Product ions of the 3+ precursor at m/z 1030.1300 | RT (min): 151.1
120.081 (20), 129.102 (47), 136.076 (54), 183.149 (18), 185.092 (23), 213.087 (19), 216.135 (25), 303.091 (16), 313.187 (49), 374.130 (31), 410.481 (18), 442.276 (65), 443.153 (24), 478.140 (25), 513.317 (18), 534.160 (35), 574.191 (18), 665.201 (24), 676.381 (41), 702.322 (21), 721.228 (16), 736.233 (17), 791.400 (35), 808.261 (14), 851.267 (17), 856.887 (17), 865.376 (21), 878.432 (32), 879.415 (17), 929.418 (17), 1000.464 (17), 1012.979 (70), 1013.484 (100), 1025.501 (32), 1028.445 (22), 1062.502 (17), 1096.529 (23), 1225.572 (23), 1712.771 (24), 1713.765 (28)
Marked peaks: none made
Best match: none found
Observed mass: 3087.368 Da

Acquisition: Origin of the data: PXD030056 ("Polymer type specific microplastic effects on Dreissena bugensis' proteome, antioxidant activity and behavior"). Sample source (organism): Dreissena rostriformis bugensis. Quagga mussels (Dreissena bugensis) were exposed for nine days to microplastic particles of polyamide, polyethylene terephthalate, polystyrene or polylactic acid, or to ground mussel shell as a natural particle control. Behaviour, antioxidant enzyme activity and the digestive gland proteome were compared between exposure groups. The sample: material: digestive gland. Proteins were cut into peptides with trypsin. Spectrometer: Q Exactive HF-X.